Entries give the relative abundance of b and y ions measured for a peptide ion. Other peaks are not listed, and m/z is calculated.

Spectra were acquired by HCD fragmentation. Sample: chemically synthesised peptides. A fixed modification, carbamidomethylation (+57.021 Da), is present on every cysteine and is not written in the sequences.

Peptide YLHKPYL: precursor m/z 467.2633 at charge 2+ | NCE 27
'132.102': 44 y1
'277.155': 23 b2
'329.190': 100 y5^2
'385.732': 37 y6^2
'392.218': 34 y3
'401.716': 22 b6^2
'414.214': 16 b3
'520.313': 28 y4
'657.372': 61 y5
'802.425': 19 b6

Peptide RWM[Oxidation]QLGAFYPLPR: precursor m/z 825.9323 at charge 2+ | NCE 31
'175.119': 79 y1
'272.172': 89 y2
'385.256': 16 y3
'482.309': 63 y4
'645.372': 21 y5
'690.350': 16 b11^2
'788.387': 21 b6
'859.424': 26 b7
'920.499': 47 y8
'1006.493': 37 b8
'1033.583': 42 y9
'1161.641': 32 y10
'1169.556': 100 b9
'1379.693': 74 b11
'1494.756': 21 y12

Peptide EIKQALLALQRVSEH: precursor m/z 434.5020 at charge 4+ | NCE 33
'156.077': 89 y1
'243.134': 1 b2
'285.119': 6 y2
'371.229': 2 b3
'372.151': 8 y3
'378.193': 13 y6^2
'434.735': 51 y7^2
'470.254': 100 y8^2
'498.291': 2 y13^3
'499.287': 5 b4
'526.796': 62 y9^2
'570.325': 16 b5
'618.857': 2 y11^2
'627.321': 6 y5
'683.409': 5 b6
'755.379': 15 y6
'868.464': 13 y7
'939.501': 9 y8

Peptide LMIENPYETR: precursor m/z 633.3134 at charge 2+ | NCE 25
'175.119': 2 y1
'245.132': 91 b2
'276.167': 13 y2
'333.166': 3 y5^2
'358.216': 17 b3
'390.188': 6 y6^2
'405.209': 5 y3
'454.709': 1 y7^2
'487.258': 13 b4
'511.251': 31 y8^2
'568.273': 6 y4
'576.771': 12 y9^2
'601.301': 9 b5
'665.325': 86 y5
'779.368': 67 y6
'908.411': 78 y7
'990.460': 1 b8
'1021.495': 100 y8
'1152.535': 9 y9